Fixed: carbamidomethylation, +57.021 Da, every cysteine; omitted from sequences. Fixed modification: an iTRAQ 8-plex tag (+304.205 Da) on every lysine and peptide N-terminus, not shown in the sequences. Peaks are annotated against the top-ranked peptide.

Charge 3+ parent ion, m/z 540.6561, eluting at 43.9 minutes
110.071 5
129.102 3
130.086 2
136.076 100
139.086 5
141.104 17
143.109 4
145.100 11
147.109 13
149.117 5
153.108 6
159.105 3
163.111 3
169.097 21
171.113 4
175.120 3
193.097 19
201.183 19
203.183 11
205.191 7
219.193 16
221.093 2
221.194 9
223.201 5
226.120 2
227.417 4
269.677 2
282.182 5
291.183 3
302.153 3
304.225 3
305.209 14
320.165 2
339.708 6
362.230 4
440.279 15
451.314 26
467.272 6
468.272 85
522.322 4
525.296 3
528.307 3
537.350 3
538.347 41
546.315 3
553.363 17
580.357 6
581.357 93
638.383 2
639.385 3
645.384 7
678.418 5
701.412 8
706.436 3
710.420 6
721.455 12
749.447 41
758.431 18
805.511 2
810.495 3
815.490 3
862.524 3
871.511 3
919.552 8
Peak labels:
451.314,y1
538.347,y2
269.677,y2²⁺
701.412,y3
758.431,y4
871.511,y5
468.272,b1
581.357,b2
678.418,b3
749.447,b4
862.524,b5
919.552,b6
440.279,a1
553.363,a2
721.455,a4
169.097,PA internal
171.113,LG internal
136.076,imm(Y)
305.209,intact tag
Candidate peptides:
  YLPALGYSK - 99%
Molecular formula: C63[13C]14H122N16[15N]2O19
Matched intensity: 66%
Backbone bonds with an ion: 8 of 8
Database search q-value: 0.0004
Observed mass: 1618.946 Da

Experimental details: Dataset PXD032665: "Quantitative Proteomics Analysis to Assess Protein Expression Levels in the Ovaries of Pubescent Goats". The sample under study is from Capra hircus. Protease for the digest: trypsin. Data acquired on Q Exactive HF.